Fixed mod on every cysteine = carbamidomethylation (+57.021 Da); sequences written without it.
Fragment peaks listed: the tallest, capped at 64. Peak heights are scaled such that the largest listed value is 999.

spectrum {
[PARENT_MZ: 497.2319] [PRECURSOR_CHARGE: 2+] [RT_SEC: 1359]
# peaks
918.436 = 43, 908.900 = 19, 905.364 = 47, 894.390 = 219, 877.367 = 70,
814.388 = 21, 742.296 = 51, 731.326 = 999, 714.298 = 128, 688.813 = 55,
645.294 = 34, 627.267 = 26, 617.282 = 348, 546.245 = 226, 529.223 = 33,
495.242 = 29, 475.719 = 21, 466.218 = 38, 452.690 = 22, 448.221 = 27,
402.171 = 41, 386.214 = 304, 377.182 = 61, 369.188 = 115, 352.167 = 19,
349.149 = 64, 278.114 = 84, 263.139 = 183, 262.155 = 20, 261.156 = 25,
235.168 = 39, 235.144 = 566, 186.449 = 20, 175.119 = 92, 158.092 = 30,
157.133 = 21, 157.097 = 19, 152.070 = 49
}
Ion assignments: 175.119 y1 +R, 386.214 y3 +PN, 546.245 y4 +C, 617.282 y5 +A, 731.326 y6 +N, 894.390 y7 +Y, 263.139 b2 +VY, 377.182 b3 +N, 448.221 b4 +A, 158.092 y1-NH3, 369.188 y3-NH3, 529.223 y4-NH3, 714.298 y6-NH3, 877.367 y7-NH3, 235.144 a2, 278.114 internal YN, 349.149 internal YNA
Candidate sequences:
* VYNACPNR	99%
Monoisotopic mass: 992.4498 Da
Precursor error: -0.6 ppm
From protein: Outer membrane protein c (oprC, O66812)
Location: 88-95
Observed mass: 992.449 Da

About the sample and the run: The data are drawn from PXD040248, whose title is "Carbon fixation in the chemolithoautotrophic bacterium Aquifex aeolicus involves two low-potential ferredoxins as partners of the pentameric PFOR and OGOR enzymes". The specimen is from Aquifex aeolicus. Recorded for this sample: strain: VF5; material: cells; medium: SME mineral medium with thiosulfate under H2/CO2; time: late exponential phase; extract: total protein extract (5% SDS), S-Trap digestion. Enzyme used for proteolysis: trypsin. Precursors were fragmented using HCD; instrument: Q Exactive.